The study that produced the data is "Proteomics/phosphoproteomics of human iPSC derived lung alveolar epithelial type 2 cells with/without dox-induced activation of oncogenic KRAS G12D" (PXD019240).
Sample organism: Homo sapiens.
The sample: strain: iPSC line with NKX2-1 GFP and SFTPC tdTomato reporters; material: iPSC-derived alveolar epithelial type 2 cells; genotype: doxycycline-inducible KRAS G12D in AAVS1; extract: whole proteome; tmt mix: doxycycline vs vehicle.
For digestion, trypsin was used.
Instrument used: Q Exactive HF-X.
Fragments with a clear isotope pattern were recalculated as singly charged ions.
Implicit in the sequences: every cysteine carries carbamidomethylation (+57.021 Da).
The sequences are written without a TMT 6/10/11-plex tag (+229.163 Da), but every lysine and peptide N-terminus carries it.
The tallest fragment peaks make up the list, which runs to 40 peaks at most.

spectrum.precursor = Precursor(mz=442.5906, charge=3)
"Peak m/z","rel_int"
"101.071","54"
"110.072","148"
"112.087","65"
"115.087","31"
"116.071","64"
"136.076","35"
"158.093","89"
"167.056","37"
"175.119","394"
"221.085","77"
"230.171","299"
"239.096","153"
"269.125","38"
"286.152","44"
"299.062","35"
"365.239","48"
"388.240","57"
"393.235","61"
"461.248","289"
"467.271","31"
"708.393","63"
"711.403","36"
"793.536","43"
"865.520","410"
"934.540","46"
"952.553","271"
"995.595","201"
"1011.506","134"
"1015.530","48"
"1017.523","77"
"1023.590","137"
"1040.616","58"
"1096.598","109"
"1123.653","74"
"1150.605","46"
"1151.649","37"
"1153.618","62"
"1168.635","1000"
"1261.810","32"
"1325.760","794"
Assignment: YKDSAQR
Chance of being right: 0.98
Molecular formula: C52[13C]8H98N14[15N]2O17; Theoretical neutral mass: 1324.7505 Da; Explained intensity: 59%; Bond coverage: 5 of 6; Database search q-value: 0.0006; Protein: Sodium/potassium-transporting ATPase subunit beta-1 (ATP1B1, P05026); Species: Homo sapiens
Peak assignments: 175.119 (y1), 461.248 (y4), 467.271 (y6++), 393.235 (b1), 865.520 (b3), 952.553 (b4), 1023.590 (b5), 1151.649 (b6), 158.093 (y1-NH3), 286.152 (y2-NH3), 934.540 (b4-H2O), 365.239 (a1), 995.595 (a5), 1123.653 (a6), 1325.760 (prec), 101.071 (imm. Q), 112.087 (imm. R-NH3), 136.076 (imm. Y), 230.171 (cleaved tag)